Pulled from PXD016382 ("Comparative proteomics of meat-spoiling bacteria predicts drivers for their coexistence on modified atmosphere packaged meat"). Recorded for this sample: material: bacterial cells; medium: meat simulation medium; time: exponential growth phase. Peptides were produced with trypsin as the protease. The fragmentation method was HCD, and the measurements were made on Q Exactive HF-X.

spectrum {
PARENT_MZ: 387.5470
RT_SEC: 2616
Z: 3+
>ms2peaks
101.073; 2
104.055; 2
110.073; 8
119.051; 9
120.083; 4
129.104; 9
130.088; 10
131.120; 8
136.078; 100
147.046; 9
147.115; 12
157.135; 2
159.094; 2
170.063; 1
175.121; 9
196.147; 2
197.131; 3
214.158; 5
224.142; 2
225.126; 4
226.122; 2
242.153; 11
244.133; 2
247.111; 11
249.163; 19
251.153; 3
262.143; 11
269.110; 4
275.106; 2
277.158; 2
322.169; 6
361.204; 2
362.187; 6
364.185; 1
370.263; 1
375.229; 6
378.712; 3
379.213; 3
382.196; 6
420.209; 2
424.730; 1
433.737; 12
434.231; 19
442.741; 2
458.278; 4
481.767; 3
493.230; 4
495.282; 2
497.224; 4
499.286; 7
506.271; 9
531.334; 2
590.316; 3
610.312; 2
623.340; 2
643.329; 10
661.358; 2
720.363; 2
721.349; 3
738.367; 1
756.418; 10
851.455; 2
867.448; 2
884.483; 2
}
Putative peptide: YLQLHMIDK
Est. probability: 99%
PTMs: none
Formula: C53H85N13O14S
Error: +11.4 ppm
Cleavages seen: 8 of 8
Source protein: Glycine--tRNA ligase beta subunit (glyS, A0ABM9UZX7)
Stretches of unproven order: none
Fragment annotation:
m/z 101.073: immonium Q
m/z 104.055: immonium M
m/z 110.073: immonium H
m/z 129.104: y1-H2O
m/z 130.088: y1-NH3
m/z 136.078: immonium Y
m/z 147.115: y1
m/z 214.158: internal LQ-CO
m/z 242.153: internal LQ
m/z 244.133: y2-H2O
m/z 249.163: a2
m/z 251.153: internal LH
m/z 262.143: y2
m/z 269.110: internal HM
m/z 277.158: b2
m/z 322.169: y5^2
m/z 375.229: y3
m/z 378.712: y6^2
m/z 379.213: internal QLH
m/z 382.196: internal LHM
m/z 433.737: y7-H2O^2
m/z 434.231: y7-NH3^2
m/z 442.741: y7^2
m/z 495.282: internal LHMI
m/z 497.224: internal HMID
m/z 499.286: y8^2
m/z 506.271: y4
m/z 643.329: y5
m/z 756.418: y6
m/z 867.448: y7-NH3
m/z 884.483: y7